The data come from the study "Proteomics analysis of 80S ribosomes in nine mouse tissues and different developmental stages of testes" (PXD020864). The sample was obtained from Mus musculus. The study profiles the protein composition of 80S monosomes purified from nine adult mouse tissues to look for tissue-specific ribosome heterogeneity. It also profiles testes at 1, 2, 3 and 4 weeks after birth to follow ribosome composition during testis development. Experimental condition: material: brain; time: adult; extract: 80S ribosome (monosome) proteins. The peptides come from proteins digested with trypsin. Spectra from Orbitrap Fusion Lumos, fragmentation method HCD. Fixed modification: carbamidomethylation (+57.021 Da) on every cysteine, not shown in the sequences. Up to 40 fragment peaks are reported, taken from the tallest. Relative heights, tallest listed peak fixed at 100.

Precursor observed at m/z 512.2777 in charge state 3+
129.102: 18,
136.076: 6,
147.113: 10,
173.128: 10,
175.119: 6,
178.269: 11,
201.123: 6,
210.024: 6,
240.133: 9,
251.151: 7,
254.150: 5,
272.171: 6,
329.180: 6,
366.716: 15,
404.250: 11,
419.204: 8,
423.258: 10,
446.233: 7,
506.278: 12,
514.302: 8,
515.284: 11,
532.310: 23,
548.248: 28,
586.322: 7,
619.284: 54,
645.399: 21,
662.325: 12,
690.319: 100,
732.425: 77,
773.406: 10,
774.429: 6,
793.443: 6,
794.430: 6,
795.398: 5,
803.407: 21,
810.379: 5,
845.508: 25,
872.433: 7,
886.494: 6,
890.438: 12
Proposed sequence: RFDEAALSIQKEK, 0.99
Formula: C67H111N19O22; Mass error: -2.5 ppm; Explained intensity: 82%; Bond coverage: 9 of 12; From protein: Gamma-soluble NSF attachment protein (Napg, Q9CWZ7); Location: 169-181; Observed mass: 1533.811 Da; Residues the ladder does not order: R1-D3, K11-E12
Peak annotations: b6 = 690.319 | y6 = 732.425 | b5 = 619.284 | b4 = 548.248 | y7 = 845.508 | y4 = 532.310 | y5 = 645.399 | b7 = 803.407 | y1-H2O = 129.102 | y6^2 = 366.716 | a6 = 662.325 | b8 = 890.438 | prec-H2O^3 = 506.278 | y3 = 404.250 | y4-NH3 = 515.284 | y7^2 = 423.258 | y1 = 147.113 | int(LS-CO) = 173.128 | y4-H2O = 514.302 | b3 = 419.204 | b8-H2O = 872.433 | int(LS) = 201.123 | int(SIQ) = 329.180